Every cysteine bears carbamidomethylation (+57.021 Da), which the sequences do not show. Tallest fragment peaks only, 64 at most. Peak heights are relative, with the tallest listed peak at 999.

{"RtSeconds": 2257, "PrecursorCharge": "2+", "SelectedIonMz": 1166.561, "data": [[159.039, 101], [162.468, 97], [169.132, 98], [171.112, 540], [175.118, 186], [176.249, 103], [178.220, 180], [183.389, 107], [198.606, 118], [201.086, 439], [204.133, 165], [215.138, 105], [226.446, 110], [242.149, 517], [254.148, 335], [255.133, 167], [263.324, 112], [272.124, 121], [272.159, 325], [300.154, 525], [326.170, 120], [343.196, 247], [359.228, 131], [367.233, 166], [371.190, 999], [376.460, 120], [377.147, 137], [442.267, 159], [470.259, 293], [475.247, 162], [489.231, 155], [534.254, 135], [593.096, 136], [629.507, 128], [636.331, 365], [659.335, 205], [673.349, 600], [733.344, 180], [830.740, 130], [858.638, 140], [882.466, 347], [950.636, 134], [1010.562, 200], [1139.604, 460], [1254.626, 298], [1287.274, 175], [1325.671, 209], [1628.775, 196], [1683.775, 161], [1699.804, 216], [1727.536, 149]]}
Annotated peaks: 171.112: b2, 242.149: b3, 300.154: int(VAE), 343.196: a4, 371.190: b4, 442.267: a5, 470.259: b5, 636.331: y5, 882.466: y7, 1010.562: y8, 1139.604: y9, 1254.626: y10, 1325.671: y11, 1628.775: y14, 1699.804: y15
Best match: AVAEVYASTDAN(+0.98)EKFVNDFIK
Posterior probability: 99%
Other contenders: none close
Molecular formula: C105H158N24O36; Share of listed intensity explained: 48%; Cleavages seen: 12 of 20; Source protein: Catalase-peroxidase (katG, A5FD11); Position in protein: 723-743; Protein's organism: Flavobacterium johnsoniae; Order not shown by the fragments: A1-V2, S8-D10, F15-V16, N17-K21

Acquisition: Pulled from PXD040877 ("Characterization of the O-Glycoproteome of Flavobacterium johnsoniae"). Origin (species): Flavobacterium johnsoniae UW101. Recorded for this sample: strain: UW101; material: soluble fraction; extract: SDS-PAGE gel bands, trypsin digest. The peptides result from digestion with trypsin. Measured on Orbitrap Fusion Lumos.